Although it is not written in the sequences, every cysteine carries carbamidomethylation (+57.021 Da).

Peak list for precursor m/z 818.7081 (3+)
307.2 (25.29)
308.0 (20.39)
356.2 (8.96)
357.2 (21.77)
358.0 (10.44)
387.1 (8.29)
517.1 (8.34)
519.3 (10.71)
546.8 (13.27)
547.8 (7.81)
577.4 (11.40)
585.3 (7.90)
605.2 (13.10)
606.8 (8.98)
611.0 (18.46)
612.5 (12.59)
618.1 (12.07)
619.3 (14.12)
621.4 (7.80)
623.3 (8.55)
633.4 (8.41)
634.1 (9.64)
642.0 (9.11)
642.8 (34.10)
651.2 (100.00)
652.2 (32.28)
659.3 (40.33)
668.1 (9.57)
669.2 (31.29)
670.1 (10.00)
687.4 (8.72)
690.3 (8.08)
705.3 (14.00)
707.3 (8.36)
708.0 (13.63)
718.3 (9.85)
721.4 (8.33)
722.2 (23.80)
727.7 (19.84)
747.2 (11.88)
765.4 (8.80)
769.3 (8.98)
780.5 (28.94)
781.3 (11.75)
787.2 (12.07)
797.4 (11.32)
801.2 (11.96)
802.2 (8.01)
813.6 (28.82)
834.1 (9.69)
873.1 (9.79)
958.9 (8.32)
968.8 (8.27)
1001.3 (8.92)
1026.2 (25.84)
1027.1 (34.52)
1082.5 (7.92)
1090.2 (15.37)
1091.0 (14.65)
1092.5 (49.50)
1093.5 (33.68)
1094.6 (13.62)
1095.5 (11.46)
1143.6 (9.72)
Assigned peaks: 307.2 -> y2 | 1092.5 -> y10 | 546.8 -> y10++ | 611.0 -> y11++ | 797.4 -> y14++ | 968.8 -> y17++ | 1026.2 -> y18++ | 1090.2 -> y19++ | 519.3 -> b4 | 387.1 -> b3-NH3 | 618.1 -> b5 or b10++ | 1093.5 -> y10 iso1
Possible identities:
1. DCKDVDECVLKPSICGTAVCK (prob. 90%)
Chemical formula: C99H168N28O36S4
Calculated mass: 2453.1059 Da
Share of listed intensity explained: 22%
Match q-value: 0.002
Order taken from the database: D1-C2, V5-E7, C8-L10, P12-V19, C20-K21

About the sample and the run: The peptides result from digestion with trypsin. Instrument = LTQ Orbitrap Elite. Expect fragment mass errors of up to 0.5 m/z.